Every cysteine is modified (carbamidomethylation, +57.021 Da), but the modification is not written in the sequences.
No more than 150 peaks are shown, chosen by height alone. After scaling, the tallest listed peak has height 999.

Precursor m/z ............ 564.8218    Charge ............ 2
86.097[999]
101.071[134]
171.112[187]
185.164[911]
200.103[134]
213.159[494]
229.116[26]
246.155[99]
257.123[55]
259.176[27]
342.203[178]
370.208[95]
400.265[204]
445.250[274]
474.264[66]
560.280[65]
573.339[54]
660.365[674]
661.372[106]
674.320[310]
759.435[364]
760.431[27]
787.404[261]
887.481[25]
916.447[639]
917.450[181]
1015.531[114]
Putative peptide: LGAQVSVVEAR
Confidence in the match: 0.99
Modified residues: none
Precursor mass error: -0.7 ppm
Explained intensity: 45%
Bond coverage: 7 of 10
Ion assignments: y2 at 246.155, y4 at 474.264, y5 at 573.339, y6 at 660.365, y7 at 759.435, y8 at 887.481, b2 at 171.112, b4 at 370.208, internal-AQ at 200.103, internal-VE at 229.116, internal-GAQ at 257.123, Imm-L/I at 86.097, Imm-Q at 101.071, y6 isotope at 661.372
Another precursor seems to contribute: IVELNDGGVGR (2+), giving b2 at 213.159, b3 at 342.203, y5 at 445.250, y6 at 560.280, y7 at 674.320, y8 at 787.404, y9 at 916.447

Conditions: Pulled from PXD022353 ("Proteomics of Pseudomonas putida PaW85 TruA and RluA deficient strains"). Biological source: Pseudomonas putida KT2440. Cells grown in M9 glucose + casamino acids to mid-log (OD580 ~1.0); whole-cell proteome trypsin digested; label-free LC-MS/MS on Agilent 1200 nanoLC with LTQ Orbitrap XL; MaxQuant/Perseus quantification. For digestion, trypsin was used. Data acquired on LTQ Orbitrap XL.